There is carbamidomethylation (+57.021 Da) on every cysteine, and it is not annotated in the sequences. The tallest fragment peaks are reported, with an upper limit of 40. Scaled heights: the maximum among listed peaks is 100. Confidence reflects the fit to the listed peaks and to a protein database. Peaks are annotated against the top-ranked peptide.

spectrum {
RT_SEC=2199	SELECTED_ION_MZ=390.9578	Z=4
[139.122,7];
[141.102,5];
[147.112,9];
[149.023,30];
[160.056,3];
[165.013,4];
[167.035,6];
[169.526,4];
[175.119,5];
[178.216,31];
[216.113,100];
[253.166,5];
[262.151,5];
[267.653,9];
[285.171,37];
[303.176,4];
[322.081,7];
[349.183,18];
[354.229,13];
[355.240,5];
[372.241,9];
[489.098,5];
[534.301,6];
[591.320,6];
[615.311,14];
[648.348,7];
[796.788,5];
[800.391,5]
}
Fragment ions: 175.119 [y1]; 253.166 [b2-NH3]; 262.151 [y2]; 349.183 [y3]; 591.320 [y4]; 615.311 [b5]; 648.348 [y5]; 800.391 [b7]
Leading candidate: LRETDANLGK[GG]SSR
Confidence in the match: near certain, 99%
Next best: -
Modified residues: a diglycine remnant of ubiquitin on K10; Formula: C62H109N23O24; Monoisotopic mass: 1559.8016 Da; Cleavages seen: 7 of 12; Source protein: Vesicle transport through interaction with t-SNAREs homolog 1A (VTI1A, Q96AJ9); Precursor neutral mass: 1559.802 Da; Order not fixed by the main ion series: L1-D5, A6-N7

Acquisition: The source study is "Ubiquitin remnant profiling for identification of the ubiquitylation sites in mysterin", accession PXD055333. The material is from Homo sapiens. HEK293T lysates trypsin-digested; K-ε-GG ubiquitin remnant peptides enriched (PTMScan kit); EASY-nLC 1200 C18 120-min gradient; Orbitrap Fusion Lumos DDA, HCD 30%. Experimental condition: strain: HEK293T; material: cells; genotype: mysterin RZ finger mutant (H4509A) overexpression; extract: K-ε-GG ubiquitin remnant peptide enrichment. Peptides were produced with trypsin as the protease. MS instrument: Orbitrap Fusion Lumos | fragmentation: HCD.